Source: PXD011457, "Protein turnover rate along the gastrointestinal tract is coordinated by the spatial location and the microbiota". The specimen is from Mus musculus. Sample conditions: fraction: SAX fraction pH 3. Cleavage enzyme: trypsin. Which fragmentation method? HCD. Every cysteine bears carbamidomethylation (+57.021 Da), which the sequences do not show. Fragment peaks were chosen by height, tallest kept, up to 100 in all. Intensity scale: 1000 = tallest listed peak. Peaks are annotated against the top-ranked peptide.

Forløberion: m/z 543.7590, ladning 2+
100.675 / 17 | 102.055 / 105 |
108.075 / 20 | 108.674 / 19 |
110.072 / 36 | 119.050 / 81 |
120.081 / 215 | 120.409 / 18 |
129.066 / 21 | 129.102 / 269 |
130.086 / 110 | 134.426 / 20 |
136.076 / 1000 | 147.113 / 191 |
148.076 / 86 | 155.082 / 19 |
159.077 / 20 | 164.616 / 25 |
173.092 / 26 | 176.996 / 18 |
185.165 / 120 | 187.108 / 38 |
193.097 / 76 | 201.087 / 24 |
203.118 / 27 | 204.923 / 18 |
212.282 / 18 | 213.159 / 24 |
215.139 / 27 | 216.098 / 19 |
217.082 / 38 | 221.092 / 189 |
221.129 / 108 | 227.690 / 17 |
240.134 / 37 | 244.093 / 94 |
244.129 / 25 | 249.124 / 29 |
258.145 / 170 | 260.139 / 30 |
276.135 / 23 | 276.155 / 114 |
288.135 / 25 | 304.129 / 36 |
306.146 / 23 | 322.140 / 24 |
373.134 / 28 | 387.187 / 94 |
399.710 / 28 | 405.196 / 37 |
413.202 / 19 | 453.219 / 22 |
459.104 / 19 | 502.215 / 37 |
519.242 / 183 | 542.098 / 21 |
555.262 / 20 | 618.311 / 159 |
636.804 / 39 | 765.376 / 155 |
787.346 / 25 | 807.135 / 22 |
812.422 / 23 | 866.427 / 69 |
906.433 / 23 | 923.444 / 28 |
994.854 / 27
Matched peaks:
147.11 y(1) +K
276.16 y(2) +E
405.20 y(3) +E
519.24 y(4) +N
618.31 y(5) +V
765.38 y(6) +F
866.43 y(7) +T
923.44 y(8) +G
221.09 b(2) +YG
322.14 b(3) +T
129.10 y(1)-H2O
130.09 y(1)-NH3
258.15 y(2)-H2O
387.19 y(3)-H2O
502.22 y(4)-NH3
453.22 y(8)-H2O^2
304.13 b(3)-H2O
193.10 a(2)
159.08 internal GT
216.10 internal NE-CO
221.13 internal TF-CO
244.09 internal NE
249.12 internal TF
288.14 internal GTF-H2O
306.15 internal GTF
373.13 internal NEE
102.06 E immonium
120.08 F immonium
136.08 Y immonium
Rank 1: YGTFVNEEK
How sure: secure, 99%
Molecular formula: C49H71N11O17
Monoisotopic mass: 1085.5029 Da
Share of listed intensity explained: 76%
Cleavages seen: 8 of 8
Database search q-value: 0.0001
Source protein: Nibrin (Nbn, Q9R207)
Taxon: Mus musculus
Measured neutral mass: 1085.503 Da